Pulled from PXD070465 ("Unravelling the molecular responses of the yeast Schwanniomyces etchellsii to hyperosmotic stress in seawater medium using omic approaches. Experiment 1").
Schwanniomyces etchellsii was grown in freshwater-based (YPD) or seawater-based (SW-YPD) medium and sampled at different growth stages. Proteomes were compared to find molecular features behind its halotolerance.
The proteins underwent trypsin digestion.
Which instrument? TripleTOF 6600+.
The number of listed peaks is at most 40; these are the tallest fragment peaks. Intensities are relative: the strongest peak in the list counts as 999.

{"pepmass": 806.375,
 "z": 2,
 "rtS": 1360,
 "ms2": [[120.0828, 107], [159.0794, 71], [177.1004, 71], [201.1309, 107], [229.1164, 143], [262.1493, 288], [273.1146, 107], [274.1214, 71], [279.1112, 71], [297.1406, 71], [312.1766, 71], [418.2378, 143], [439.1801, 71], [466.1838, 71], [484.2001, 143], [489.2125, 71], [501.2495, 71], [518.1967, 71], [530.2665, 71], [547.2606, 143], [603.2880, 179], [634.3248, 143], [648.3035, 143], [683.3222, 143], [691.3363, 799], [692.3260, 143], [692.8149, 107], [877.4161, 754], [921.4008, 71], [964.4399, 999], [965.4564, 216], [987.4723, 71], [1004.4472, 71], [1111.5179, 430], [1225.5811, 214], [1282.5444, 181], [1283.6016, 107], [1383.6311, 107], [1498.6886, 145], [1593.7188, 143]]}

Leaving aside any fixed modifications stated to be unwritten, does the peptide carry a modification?
Modifications to report: none.

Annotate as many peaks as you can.
964.4399: y9
691.3363: y7
877.4161: y8
1111.5179: y10
262.1493: y2
1225.5811: y11
229.1164: b2
418.2378: y4
484.2001: b5-NH3
547.2606: y10-H2O^2
634.3248: y6
648.3035: b6
683.3222: y13-H2O^2
692.3260: y13^2
120.0828: immonium F
1383.6311: y13
530.2665: y5-NH3
921.4008: b8

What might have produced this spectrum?
LDTGNFSWGSEGVSR
Estimated confidence: very likely
Lower-ranked matches: n/a

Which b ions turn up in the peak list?
b2, b6 and b8.

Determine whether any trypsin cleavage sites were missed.
Zero.